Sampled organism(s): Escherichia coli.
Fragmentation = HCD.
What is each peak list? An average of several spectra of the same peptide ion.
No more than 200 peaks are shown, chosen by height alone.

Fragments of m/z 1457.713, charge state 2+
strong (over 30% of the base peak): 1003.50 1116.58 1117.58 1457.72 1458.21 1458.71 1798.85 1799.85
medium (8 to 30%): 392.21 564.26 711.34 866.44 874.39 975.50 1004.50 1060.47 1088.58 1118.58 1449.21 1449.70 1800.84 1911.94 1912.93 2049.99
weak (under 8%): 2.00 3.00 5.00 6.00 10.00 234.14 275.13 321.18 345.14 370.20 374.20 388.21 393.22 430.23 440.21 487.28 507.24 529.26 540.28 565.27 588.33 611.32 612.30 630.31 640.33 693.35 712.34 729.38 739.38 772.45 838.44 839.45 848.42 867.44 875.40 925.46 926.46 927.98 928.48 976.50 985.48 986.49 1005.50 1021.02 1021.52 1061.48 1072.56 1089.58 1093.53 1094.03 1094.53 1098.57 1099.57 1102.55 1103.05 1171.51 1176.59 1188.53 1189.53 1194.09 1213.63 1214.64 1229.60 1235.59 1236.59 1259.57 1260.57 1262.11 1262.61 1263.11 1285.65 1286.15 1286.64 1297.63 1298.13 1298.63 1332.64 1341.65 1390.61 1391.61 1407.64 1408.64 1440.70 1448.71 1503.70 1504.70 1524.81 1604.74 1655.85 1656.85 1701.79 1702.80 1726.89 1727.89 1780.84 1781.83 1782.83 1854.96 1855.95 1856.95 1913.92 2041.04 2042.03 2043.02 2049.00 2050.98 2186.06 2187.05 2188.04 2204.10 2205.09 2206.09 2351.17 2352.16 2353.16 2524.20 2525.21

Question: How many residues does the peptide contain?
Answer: 27 residues.

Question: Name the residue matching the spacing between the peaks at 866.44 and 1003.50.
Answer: The spacing comes out at 137.06. That corresponds to histidine (H), residue mass 137.06.

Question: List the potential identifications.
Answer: ATGDIATVHHLPPTLMAQWYFGDASSK
Conf.: 0.99

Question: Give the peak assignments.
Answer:
234.14 → y2
321.18 → y3
392.21 → y4
507.24 → y5
564.26 → y6
711.34 → y7
874.39 → y8
1060.47 → y9
1188.53 → y10
1259.57 → y11
1390.61 → y12
1503.70 → y13
1604.74 → y14
1701.79 → y15
1798.85 → y16
1911.94 → y17
2049.00 → y18
2186.06 → y19
1093.53 → y19^2
1285.65 → y23^2
345.14 → b4
529.26 → b6
630.31 → b7
729.38 → b8
866.44 → b9
1003.50 → b10
1116.58 → b11
1213.63 → b12
1524.81 → b15
1655.85 → b16
1726.89 → b17
1854.96 → b18
927.98 → b18^2
2041.04 → b19
1021.02 → b19^2
2204.10 → b20
1102.55 → b20^2
2351.17 → b21
1262.11 → b23^2
1297.63 → b24^2
374.20 → y4-H2O
1171.51 → y10-NH3
1780.84 → y16-H2O
1781.83 → y16-NH3
440.21 → b5-H2O
612.30 → b7-H2O
848.42 → b9-H2O
985.48 → b10-H2O
1098.57 → b11-H2O
1332.64 → b25-NH3^2
838.44 → a9
975.50 → a10
1088.58 → a11
1448.71 → parent-H2O^2
1457.72 → parent^2
275.13 → int. HH
388.21 → int. HHL
487.28 → int. VHHL
540.28 → int. PPTLM
611.32 → int. PPTLMA
393.22 → y4 isotope
565.27 → y6 isotope
712.34 → y7 isotope
839.45 → a9 isotope
867.44 → b9 isotope
875.40 → y8 isotope
928.48 → b18^2 isotope
976.50 → a10 isotope
986.49 → b10-H2O isotope
1004.50 → b10 isotope
1005.50 → b10 2nd isotope
1021.52 → b19^2 isotope
1061.48 → y9 isotope
1089.58 → a11 isotope
1094.03 → y19^2 isotope
1094.53 → y19^2 2nd isotope
1099.57 → b11-H2O isotope
1103.05 → b20^2 isotope
1117.58 → b11 isotope
1118.58 → b11 2nd isotope
1189.53 → y10 isotope
1214.64 → b12 isotope
1260.57 → y11 isotope
1262.61 → b23^2 isotope
1263.11 → b23^2 2nd isotope
1286.15 → y23^2 isotope
1286.64 → y23^2 2nd isotope
1298.13 → b24^2 isotope
1298.63 → b24^2 2nd isotope
1391.61 → y12 isotope
1449.21 → parent-H2O^2 isotope
1449.70 → parent-H2O^2 2nd isotope
1458.21 → parent^2 isotope
1458.71 → parent^2 2nd isotope
1504.70 → y13 isotope
1656.85 → b16 isotope
1702.80 → y15 isotope
1727.89 → b17 isotope
1782.83 → y16-NH3 isotope
1799.85 → y16 isotope
1800.84 → y16 2nd isotope
1855.95 → b18 isotope
1856.95 → b18 2nd isotope
1912.93 → y17 isotope
1913.92 → y17 2nd isotope
2042.03 → b19 isotope
2043.02 → b19 2nd isotope
2049.99 → y18 isotope
2050.98 → y18 2nd isotope
2187.05 → y19 isotope
2188.04 → y19 2nd isotope
2205.09 → b20 isotope
2206.09 → b20 2nd isotope
2352.16 → b21 isotope
2353.16 → b21 2nd isotope

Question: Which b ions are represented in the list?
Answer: b4, b6, b7, b8, b9, b10, b11, b12, b15, b16, b17, b18, b19, b20, b21, b23 and b24.

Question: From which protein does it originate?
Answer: Outer membrane protein W (ompW, P0A915), residues 90 to 116.

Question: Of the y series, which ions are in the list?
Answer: y2, y3, y4, y5, y6, y7, y8, y9, y10, y11, y12, y13, y14, y15, y16, y17, y18, y19 and y23.